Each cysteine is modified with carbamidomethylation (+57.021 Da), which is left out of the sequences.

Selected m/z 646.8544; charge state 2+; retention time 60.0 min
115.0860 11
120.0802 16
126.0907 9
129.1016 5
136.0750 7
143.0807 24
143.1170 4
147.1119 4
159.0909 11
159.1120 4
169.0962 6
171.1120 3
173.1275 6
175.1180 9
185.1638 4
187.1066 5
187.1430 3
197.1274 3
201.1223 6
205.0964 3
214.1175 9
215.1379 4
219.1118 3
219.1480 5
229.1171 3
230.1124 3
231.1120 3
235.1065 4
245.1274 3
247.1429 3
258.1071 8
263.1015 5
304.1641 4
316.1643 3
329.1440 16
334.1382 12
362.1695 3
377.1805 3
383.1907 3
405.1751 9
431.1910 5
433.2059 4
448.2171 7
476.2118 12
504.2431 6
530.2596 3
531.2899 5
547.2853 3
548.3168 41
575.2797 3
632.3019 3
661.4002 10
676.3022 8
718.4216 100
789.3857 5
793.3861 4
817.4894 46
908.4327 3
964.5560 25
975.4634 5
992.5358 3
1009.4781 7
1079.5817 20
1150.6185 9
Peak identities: a2 at 115.0860, immonium F at 120.0802, immonium Y at 136.0750, b2 at 143.0807, internal GL-28 at 143.1170, internal GL at 171.1120, y1 at 175.1180, b3 at 214.1175, internal FV-28 at 219.1480, internal DF-28 at 235.1065, internal FV at 247.1429, internal AAD at 258.1071, internal DF at 263.1015, internal FVG at 304.1641, b4 at 329.1440, internal ADF at 334.1382, internal DFV at 362.1695, internal AADF at 405.1751, internal ADFV at 433.2059, a5 at 448.2171, b5 at 476.2118, y4-17 at 531.2899, a6 at 547.2853, y4 at 548.3168, b6 at 575.2797, b7 at 632.3019, y5 at 661.4002, y6 at 718.4216, y7 at 817.4894, y8 at 964.5560, y9 at 1079.5817, y10 at 1150.6185
Leading candidate: AAADFVGLPLYR
P(correct): 0.99
Modified residues: none
Calculated mass: 1291.6925 Da
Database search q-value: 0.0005
Cleavage: one end was not made by the enzyme

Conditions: Experimental condition: organism: mouse gut microbiome with Escherichia coli spike-in; material: feces peptides spiked with E. coli peptides; treatment: 13C-labeled E. coli peptide spike-in; dose: 50 atom% 13C. Peptides were produced with trypsin as the protease. Instrument: Orbitrap Fusion (fragmentation by HCD).